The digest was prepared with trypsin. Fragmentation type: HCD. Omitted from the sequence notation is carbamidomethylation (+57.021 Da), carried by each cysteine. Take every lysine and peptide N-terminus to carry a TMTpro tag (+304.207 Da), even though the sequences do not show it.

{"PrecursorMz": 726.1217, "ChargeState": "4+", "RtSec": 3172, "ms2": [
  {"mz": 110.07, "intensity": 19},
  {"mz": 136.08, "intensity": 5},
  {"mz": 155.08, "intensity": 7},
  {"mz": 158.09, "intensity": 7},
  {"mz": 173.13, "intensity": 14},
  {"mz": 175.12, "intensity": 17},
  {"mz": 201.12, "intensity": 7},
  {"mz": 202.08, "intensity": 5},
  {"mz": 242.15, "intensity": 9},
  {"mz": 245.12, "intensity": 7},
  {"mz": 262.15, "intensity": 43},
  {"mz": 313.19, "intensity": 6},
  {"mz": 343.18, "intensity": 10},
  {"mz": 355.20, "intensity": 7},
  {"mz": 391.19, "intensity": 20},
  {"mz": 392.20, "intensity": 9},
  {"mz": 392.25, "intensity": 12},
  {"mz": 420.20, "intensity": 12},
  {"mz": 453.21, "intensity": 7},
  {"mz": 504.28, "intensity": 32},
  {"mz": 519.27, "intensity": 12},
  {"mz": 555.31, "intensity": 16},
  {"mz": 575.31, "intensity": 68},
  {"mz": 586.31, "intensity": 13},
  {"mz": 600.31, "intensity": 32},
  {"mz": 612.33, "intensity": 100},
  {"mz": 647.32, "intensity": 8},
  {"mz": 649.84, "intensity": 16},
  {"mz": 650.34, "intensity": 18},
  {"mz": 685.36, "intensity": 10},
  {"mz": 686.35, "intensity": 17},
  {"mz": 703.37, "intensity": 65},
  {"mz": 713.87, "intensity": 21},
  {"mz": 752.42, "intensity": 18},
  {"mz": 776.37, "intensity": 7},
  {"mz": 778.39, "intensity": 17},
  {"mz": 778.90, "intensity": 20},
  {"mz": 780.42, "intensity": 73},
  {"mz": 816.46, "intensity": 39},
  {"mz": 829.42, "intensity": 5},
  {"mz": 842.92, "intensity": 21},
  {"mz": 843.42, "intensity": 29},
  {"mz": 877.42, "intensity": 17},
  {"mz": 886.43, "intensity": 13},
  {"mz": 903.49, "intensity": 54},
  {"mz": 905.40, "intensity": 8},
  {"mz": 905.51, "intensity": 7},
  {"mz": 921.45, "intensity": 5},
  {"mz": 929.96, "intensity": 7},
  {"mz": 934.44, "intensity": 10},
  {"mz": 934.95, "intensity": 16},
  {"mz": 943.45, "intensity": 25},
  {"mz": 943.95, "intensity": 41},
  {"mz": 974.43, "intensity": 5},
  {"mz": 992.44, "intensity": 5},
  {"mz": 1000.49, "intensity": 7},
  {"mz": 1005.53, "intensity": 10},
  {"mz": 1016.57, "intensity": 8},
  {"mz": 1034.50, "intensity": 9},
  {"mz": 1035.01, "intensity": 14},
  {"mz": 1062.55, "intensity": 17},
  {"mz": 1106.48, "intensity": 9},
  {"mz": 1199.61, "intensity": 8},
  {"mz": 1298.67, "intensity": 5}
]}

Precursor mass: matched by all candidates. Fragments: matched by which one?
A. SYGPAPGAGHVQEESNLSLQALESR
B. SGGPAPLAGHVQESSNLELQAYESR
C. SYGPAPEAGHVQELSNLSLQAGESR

A, peptide SYGPAPGAGHVQEESNLSLQALESR. Count of matched b and y ions: 24 for A, 5 for B and 8 for C.

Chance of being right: 99%
Labelled peaks: 110.07 = immonium H; 136.08 = immonium Y; 155.08 = GP internal; 158.09 = y1-NH3; 173.13 = LS-CO internal; 175.12 = y1; 201.12 = LS internal; 202.08 = SN internal; 242.15 = LQ internal; 245.12 = y2-NH3; 262.15 = y2; 313.19 = LQA internal; 343.18 = y6-H2O²⁺; 391.19 = y3; 392.25 = b1; 420.20 = PGAGH internal; 504.28 = y4; 519.27 = PGAGHV internal; 555.31 = b2; 575.31 = y5; 600.31 = b10²⁺; 612.33 = b3; 649.84 = b11²⁺; 650.34 = b11²⁺ isotope; 685.36 = y6-H2O; 686.35 = y6-NH3; 703.37 = y6; 713.87 = b12²⁺; 752.42 = a5; 778.39 = b13²⁺; 778.90 = b13²⁺ isotope; 780.42 = b5; 816.46 = y7; 842.92 = b14²⁺; 843.42 = y15-NH3²⁺; 877.42 = b15-H2O²⁺; 886.43 = b15²⁺; 903.49 = y8; 934.44 = b16-H2O²⁺; 934.95 = b16-NH3²⁺; 943.45 = b16²⁺; 943.95 = b16²⁺ isotope; 1005.53 = b8; 1016.57 = y9; 1034.50 = b18-H2O²⁺; 1035.01 = b18-NH3²⁺; 1062.55 = b9; 1199.61 = b10; 1298.67 = b11